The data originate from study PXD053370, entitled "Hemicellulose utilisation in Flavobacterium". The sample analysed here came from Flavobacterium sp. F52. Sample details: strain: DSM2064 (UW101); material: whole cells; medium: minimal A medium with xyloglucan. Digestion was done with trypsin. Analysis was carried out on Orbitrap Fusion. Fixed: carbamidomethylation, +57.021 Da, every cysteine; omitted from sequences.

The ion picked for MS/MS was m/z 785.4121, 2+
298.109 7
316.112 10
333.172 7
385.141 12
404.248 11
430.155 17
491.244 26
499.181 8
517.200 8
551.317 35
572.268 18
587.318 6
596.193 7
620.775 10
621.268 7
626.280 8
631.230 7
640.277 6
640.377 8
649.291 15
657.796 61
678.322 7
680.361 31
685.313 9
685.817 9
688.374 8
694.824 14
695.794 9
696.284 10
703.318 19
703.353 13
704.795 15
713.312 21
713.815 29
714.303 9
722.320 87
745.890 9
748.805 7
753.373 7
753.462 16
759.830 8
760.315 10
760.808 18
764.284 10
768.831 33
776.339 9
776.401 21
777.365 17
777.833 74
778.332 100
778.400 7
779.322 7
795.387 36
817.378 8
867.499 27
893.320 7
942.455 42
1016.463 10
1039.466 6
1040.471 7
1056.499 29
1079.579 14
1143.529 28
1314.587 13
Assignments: y3 (333.172), y5 (491.244), y7 (703.318), y8 (817.378), b6 (640.377), b7 (753.462), b8 (867.499), b10 (1079.579), y7-H2O (685.313), b14-H2O++ (703.353), precursor-H2O++ (776.401)
Proposed peptides: {"RAGILEINPDGTGEK": 0.90}
Elemental formula: C66H112N20O24
Precursor mass error: -3.9 ppm
Share of listed intensity explained: 15%
Backbone bonds with an ion: 5 of 14
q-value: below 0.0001
Residues the ladder does not order: R1-E6, P9-D10, G11-T12, G13-K15